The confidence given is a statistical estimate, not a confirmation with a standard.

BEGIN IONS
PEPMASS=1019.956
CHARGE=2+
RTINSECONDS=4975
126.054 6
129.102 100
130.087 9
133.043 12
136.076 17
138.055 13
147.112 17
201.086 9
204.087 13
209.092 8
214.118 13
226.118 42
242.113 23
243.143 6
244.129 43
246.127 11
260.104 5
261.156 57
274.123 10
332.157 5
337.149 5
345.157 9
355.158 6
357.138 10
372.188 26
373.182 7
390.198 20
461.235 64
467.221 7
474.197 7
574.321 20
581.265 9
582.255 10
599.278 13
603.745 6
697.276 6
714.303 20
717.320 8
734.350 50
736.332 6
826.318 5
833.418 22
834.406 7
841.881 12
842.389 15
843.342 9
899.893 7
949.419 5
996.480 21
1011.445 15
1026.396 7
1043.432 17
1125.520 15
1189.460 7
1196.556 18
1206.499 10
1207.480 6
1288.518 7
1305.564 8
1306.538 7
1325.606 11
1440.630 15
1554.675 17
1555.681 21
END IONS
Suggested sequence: [Formyl]-NVDKNDEAEYVC[Carbamidomethyl]IAENK, fairly confident, 85%
Chemical formula: C84H131N23O34S | Calculated monoisotopic mass: 2037.8950 Da | Matched intensity: 85% | Bond coverage: 15 of 16 | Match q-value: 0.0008 | Taxon: Mus musculus | Measured neutral mass: 2037.897 Da | Residues the ladder does not order: N1-V2
Annotation:
- y1, 147.112
- y2, 261.156
- y3, 390.198
- y4, 461.235
- y5, 574.321
- y6, 734.350
- y7, 833.418
- y8, 996.480
- y9, 1125.520
- y10, 1196.556
- y11, 1325.606
- y12, 1440.630
- y13, 1554.675
- y14 2+, 841.881
- b2, 242.113
- b3, 357.138
- b5, 599.278
- b6, 714.303
- b7, 843.342
- b9, 1043.432
- b10, 1206.499
- b10 2+, 603.745
- b11, 1305.564
- y1-H2O, 129.102
- y1-NH3, 130.087
- y2-H2O, 243.143
- y2-NH3, 244.129
- y3-H2O, 372.188
- y6-NH3, 717.320
- b4-H2O, 467.221
- b5-H2O, 581.265
- b5-NH3, 582.255
- b6-NH3, 697.276
- b7-NH3, 826.318
- b9-NH3, 1026.396
- b10-NH3, 1189.460
- b11-NH3, 1288.518
- a2, 214.118
- precursor-NH3 2+, 1011.445
- EA internal, 201.086
- C[Carbamidomethyl]I-CO internal, 246.127
- VC[Carbamidomethyl] internal, 260.104
- C[Carbamidomethyl]I internal, 274.123
- C[Carbamidomethyl]IA internal, 345.157
- imm(C(cam)), 133.043
- imm(Y), 136.076
- y14 2+ iso1, 842.389
- y13 iso1, 1555.681

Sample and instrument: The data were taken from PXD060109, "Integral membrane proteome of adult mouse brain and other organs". Sample origin: Mus musculus. Sample conditions: genotype: wild type; material: forebrain; extract: integral membrane fraction (carbonate-extracted); time: adult. The proteins were cleaved with trypsin.